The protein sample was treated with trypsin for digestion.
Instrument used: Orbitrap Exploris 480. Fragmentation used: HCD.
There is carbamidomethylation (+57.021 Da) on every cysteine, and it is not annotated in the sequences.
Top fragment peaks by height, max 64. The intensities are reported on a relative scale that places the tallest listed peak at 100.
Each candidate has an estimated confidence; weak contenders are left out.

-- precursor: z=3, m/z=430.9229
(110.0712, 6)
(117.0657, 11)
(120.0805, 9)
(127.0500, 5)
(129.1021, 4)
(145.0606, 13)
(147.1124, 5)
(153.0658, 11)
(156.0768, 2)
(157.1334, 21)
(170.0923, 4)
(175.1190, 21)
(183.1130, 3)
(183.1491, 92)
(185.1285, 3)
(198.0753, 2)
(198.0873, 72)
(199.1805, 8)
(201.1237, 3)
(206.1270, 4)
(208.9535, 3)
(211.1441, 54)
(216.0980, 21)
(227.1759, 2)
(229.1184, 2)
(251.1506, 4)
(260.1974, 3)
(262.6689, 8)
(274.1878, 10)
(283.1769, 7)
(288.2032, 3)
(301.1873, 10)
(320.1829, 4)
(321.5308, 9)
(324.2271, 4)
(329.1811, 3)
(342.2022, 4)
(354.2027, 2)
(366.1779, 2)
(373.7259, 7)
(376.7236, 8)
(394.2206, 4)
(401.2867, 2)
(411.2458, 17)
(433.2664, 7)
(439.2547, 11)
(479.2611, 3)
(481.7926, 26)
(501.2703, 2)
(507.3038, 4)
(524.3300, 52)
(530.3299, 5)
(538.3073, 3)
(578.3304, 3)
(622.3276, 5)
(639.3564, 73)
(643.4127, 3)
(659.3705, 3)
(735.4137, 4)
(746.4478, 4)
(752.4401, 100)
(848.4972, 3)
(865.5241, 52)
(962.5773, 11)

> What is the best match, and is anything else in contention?
GSAIPLIDLHVR
Est. probability: 99%

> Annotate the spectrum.
175.1190 y1, 274.1878 y2, 411.2458 y3, 206.1270 y3^2, 524.3300 y4, 262.6689 y4^2, 639.3564 y5, 320.1829 y5^2, 752.4401 y6, 376.7236 y6^2, 865.5241 y7, 433.2664 y7^2, 962.5773 y8, 481.7926 y8^2, 145.0606 b2, 216.0980 b3, 329.1811 b4, 394.2206 y3-NH3, 507.3038 y4-NH3, 622.3276 y5-NH3, 735.4137 y6-NH3, 848.4972 y7-NH3, 127.0500 b2-H2O, 198.0873 b3-H2O, 117.0657 a2, 301.1873 a4, 157.1334 int(AI-CO), 183.1491 int(IP-CO), 185.1285 int(AI), 199.1805 int(LI-CO), 201.1237 int(ID-CO), 211.1441 int(IP), 227.1759 int(LI), 229.1184 int(ID), 251.1506 int(LH), 324.2271 int(IPL), 342.2022 int(LID), 366.1779 int(DLH), 439.2547 int(PLID), 479.2611 int(IDLH), 110.0712 imm(H)

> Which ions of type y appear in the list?
y1, y2, y3, y4, y5, y6, y7 and y8.

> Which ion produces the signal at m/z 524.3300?
For m/z 524.3300, the assignment is y4: the last 4 residues (LHVR), charge 1+.

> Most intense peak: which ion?
m/z 752.4401 is identified as y6, representing the last 6 residues (IDLHVR), charge 1+.

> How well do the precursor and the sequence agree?
The theoretical m/z is 430.9225, which gives an error of +1.0 ppm.